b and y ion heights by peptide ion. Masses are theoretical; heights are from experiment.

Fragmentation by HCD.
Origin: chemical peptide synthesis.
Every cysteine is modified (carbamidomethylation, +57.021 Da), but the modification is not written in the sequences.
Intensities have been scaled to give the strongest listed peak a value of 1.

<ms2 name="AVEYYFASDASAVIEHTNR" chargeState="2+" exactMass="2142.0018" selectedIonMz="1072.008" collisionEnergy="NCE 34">
<x>171.113 175.119 289.162 300.155 390.210 463.219 527.268 650.318 656.311 769.395 868.464 877.407 939.501 1026.533 1097.570 1212.597 1299.629 1370.666 1517.734 1680.798 1843.861</x>
<height>0.61 0.37 0.06 0.82 0.21 0.31 0.46 0.07 0.30 0.34 0.25 0.08 0.21 0.40 0.80 0.49 0.95 1.00 0.97 0.31 0.09</height>
<assignment>"b2" "y1" "y2" "b3" "y3" "b4" "y4" "y12 2+" "y5" "y6" "y7" "b16 2+" "y8" "y9" "y10" "y11" "y12" "y13" "y14" "y15" "y16"</assignment>
</ms2>

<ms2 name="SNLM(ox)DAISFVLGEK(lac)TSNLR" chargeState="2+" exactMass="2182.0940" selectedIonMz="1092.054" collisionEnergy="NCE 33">
<x>175.119 202.082 288.203 315.166 590.326 790.442 976.506 1089.590 1188.658 1422.759</x>
<height>1.00 0.24 0.24 0.32 0.18 0.34 0.46 0.38 0.18 0.48</height>
<assignment>"y1" "b2" "y2" "b3" "y5" "y6" "y8" "y9" "y10" "y12"</assignment>
</ms2>

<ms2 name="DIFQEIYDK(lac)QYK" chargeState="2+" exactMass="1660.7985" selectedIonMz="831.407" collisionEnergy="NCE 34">
<x>147.113 229.118 310.176 376.187 438.235 633.288 638.351 753.378 916.441 1029.525 1158.568 1286.626 1433.695</x>
<height>0.49 0.66 0.29 0.23 0.21 0.16 0.46 0.45 1.00 0.65 0.60 0.12 0.13</height>
<assignment>"y1" "b2" "y2" "b3" "y3" "b5" "y4" "y5" "y6" "y7" "y8" "y9" "y10"</assignment>
</ms2>

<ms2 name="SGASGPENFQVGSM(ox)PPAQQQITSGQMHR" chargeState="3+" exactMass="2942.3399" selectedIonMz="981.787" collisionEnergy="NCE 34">
<x>145.061 175.119 216.098 443.218 586.247 628.298 715.330 789.894 816.378 929.462 1057.521 1185.579 1481.728 1578.781</x>
<height>0.07 0.29 0.09 0.11 0.08 0.16 0.13 1.00 0.51 0.26 0.28 0.14 0.11 0.30</height>
<assignment>"b2" "y1" "b3" "y3" "b7" "y5" "y6" "y14 2+" "y7" "y8" "y9" "y10" "y13" "y14"</assignment>
</ms2>

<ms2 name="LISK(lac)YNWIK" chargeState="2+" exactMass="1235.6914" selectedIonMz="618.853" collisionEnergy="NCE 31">
<x>147.113 227.175 260.197 314.207 339.197 446.276 462.253 505.769 514.324 560.319 562.311 723.382 923.499 977.509 1010.531 1090.593 1123.615</x>
<height>0.17 1.00 0.03 0.07 0.04 0.07 0.01 0.02 0.01 0.08 0.02 0.19 0.05 0.01 0.97 0.01 0.06</height>
<assignment>"y1" "b2" "y2" "b3" "b5 2+" "y3" "y6 2+" "y7 2+" "b4" "y4" "y8 2+" "y5" "y6" "b7" "y7" "b8" "y8"</assignment>
</ms2>

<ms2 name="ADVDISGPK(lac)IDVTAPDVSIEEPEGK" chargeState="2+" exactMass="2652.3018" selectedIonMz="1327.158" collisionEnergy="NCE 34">
<x>147.113 187.071 204.134 286.140 333.177 401.167 430.230 514.251 559.272 688.315 801.399 888.431 987.499 1199.579 1270.616 1371.664 1585.759</x>
<height>0.05 0.15 0.35 0.10 0.10 0.50 1.00 0.08 0.17 0.28 0.09 0.31 0.10 0.76 0.22 0.24 0.14</height>
<assignment>"y1" "b2" "y2" "b3" "y3" "b4" "y4" "b5" "y5" "y6" "y7" "y8" "y9" "y11" "y12" "y13" "y15"</assignment>
</ms2>

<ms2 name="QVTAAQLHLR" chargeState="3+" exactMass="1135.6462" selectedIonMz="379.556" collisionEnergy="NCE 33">
<x>175.119 213.135 228.134 269.677 288.203 333.706 369.224 400.219 404.743 425.262 455.267 538.346 666.405 737.442 808.479 909.526</x>
<height>0.61 0.27 0.04 0.11 0.55 0.06 0.28 0.02 0.17 1.00 0.04 0.99 0.47 0.65 0.17 0.03</height>
<assignment>"y1" "y3 2+" "b2" "y4 2+" "y2" "y5 2+" "y6 2+" "b4" "y7 2+" "y3" "y8 2+" "y4" "y5" "y6" "y7" "y8"</assignment>
</ms2>

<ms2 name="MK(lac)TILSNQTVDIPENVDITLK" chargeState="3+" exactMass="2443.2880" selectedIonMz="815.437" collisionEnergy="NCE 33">
<x>147.113 260.197 332.164 361.245 373.709 430.731 433.212 474.329 494.760 514.785 545.284 546.296 571.327 589.356 659.380 688.424 746.412 802.467 860.455 931.509 988.513 1028.562 1141.646 1256.673 1303.656 1355.742 1456.789</x>
<height>0.06 0.06 0.22 0.09 0.01 0.03 0.18 0.10 0.07 0.23 0.07 0.15 0.02 0.10 0.16 0.03 0.06 0.12 0.04 0.08 0.05 1.00 0.10 0.25 0.02 0.07 0.03</height>
<assignment>"y1" "y2" "b2" "y3" "b6 2+" "b7 2+" "b3" "y4" "b8 2+" "y9 2+" "b9 2+" "b4" "y10 2+" "y5" "b5" "y6" "b6" "y7" "b7" "y8" "b8" "y9" "y10" "y11" "b11" "y12" "y13"</assignment>
</ms2>

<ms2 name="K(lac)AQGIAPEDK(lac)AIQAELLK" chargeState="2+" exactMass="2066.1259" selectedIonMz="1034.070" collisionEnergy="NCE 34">
<x>147.113 260.197 272.160 373.281 400.219 457.241 502.324 543.332 570.325 573.361 641.362 701.419 713.893 749.412 814.503 885.540 982.484 1085.656 1200.683 1329.726 1426.779 1497.816 1667.921</x>
<height>0.10 0.08 0.38 0.06 0.36 0.28 0.07 0.06 0.15 0.12 0.05 0.18 0.10 0.03 0.11 0.13 0.05 0.13 0.09 0.05 1.00 0.54 0.12</height>
<assignment>"y1" "y2" "b2" "y3" "b3" "b4" "y4" "y9 2+" "b5" "y5" "b6" "y6" "y12 2+" "y13 2+" "y7" "y8" "b9" "y9" "y10" "y11" "y12" "y13" "y15"</assignment>
</ms2>

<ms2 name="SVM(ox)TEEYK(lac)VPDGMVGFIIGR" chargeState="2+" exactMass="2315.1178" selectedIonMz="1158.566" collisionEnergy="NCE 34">
<x>175.119 187.108 232.140 334.143 345.224 435.191 458.309 564.233 605.377 662.398 693.276 761.467 856.339 892.507 949.529 1064.556 1161.609 1260.677 1460.793 1623.856 1752.899 1881.942</x>
<height>0.09 0.04 0.08 0.07 0.06 0.03 0.05 0.02 0.01 0.08 0.05 0.04 0.03 0.02 0.38 0.03 1.00 0.24 0.12 0.07 0.04 0.01</height>
<assignment>"y1" "b2" "y2" "b3" "y3" "b4" "y4" "b5" "y5" "y6" "b6" "y7" "b7" "y8" "y9" "y10" "y11" "y12" "y13" "y14" "y15" "y16"</assignment>
</ms2>